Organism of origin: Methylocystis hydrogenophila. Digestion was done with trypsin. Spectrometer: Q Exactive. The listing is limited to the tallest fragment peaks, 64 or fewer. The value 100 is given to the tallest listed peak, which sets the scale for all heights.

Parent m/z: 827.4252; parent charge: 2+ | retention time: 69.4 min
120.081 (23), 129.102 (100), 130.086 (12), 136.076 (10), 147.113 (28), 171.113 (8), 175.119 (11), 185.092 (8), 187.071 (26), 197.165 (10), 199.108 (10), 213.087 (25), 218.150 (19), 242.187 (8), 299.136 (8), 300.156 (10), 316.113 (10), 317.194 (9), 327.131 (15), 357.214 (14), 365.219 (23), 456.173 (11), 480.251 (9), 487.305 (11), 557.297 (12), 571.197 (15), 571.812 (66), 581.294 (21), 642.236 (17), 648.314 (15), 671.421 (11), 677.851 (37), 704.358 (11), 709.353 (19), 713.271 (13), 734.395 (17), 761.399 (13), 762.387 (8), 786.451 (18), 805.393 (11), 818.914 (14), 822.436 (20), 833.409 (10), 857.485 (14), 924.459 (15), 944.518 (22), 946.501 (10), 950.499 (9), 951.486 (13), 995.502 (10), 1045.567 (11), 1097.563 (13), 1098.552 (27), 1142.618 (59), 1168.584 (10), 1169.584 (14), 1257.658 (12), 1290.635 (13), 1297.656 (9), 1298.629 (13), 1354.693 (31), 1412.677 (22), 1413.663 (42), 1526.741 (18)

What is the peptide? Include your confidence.
GELPN[+0.9840]PTSADAIAVAAR
Confidence: 0.99
Alternatives: n/a

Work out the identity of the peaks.
571.812 y12++, 1142.618 y12, 677.851 y14++, 1354.693 y14, 187.071 b2, 944.518 y10, 786.451 y8, 734.395 y15++, 818.914 parent-NH3++, 857.485 y9, 1045.567 y11, 671.421 y7, 175.119 y1, 300.156 b3, 317.194 y3

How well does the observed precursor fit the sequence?
The expected m/z is 827.4258, making the error -0.7 ppm.

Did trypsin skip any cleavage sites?
Missed sites: 0.

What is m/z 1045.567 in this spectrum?
You are looking at y11 at m/z 1045.567, which corresponds to the last 11 residues (TSADAIAVAAR), charge 1+.